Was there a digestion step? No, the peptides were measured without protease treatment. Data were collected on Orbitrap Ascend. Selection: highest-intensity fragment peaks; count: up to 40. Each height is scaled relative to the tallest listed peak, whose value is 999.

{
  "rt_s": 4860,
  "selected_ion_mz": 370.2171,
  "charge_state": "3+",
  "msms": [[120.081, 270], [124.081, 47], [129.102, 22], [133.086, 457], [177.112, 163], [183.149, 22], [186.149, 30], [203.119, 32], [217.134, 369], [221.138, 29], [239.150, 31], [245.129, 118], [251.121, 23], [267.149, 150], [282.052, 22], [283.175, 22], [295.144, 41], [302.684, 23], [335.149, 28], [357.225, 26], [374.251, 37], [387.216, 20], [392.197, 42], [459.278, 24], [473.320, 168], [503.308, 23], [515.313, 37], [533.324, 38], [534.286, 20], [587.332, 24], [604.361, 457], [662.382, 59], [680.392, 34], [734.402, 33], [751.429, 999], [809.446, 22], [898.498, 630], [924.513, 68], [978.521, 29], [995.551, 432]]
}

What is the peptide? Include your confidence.
LPFFMVRKA
Estimated confidence: 0.99
Alternatives: nothing close

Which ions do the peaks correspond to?
imm(F) (120.081) | a2 (183.149) | PF-28 internal (217.134) | PF internal (245.129) | FF-28 internal (267.149) | FF internal (295.144) | y5^2+ (302.684) | y3-17 (357.225) | y3 (374.251) | MVR internal (387.216) | PFF internal (392.197) | y4 (473.320) | MVRK internal (515.313) | FMVR internal (534.286) | y5-17 (587.332) | y5 (604.361) | y6-17 (734.402) | y6 (751.429) | y7 (898.498) | y8-17 (978.521) | y8 (995.551)